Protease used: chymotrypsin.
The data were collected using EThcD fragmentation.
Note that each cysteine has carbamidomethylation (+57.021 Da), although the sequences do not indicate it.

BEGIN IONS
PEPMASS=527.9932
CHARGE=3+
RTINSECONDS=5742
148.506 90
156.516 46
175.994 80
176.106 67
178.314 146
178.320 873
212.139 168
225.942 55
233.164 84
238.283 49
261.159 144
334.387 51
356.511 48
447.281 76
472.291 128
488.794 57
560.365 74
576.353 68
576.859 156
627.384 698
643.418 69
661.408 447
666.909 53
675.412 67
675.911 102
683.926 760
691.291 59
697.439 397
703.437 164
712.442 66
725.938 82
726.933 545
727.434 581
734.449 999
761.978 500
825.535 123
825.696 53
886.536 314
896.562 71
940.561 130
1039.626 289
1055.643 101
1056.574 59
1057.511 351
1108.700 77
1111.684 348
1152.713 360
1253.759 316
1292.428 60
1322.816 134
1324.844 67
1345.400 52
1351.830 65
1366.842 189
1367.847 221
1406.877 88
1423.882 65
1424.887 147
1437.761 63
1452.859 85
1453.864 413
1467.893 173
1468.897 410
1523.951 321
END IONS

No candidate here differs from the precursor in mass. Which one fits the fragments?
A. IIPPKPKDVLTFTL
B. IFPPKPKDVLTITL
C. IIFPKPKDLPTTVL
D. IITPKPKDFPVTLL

IFPPKPKDVLTITL, choice B. b, y, c and z ions matched: 9 for A, 24 for B, 9 for C and 9 for D.

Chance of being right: 99%
Fragment ions:
447.281 y(4)
560.365 y(5)
661.408 y(12)^2+
643.418 z(6)
886.536 z(8)
1111.684 z(10)
1452.859 z(13)
726.933 z(13)^2+
261.159 b(2)
675.412 b(12)^2+
725.938 b(13)^2+
472.291 c(4)
697.439 c(6)
825.535 c(7)
940.561 c(8)
1039.626 c(9)
1152.713 c(10)
576.859 c(10)^2+
1253.759 c(11)
627.384 c(11)^2+
1366.842 c(12)
683.926 c(12)^2+
1467.893 c(13)
734.449 c(13)^2+
1453.864 z(13)+H
233.164 a(2)
675.911 b(12)^2+ iso1
727.434 z(13)^2+ iso1
1367.847 c(12) iso1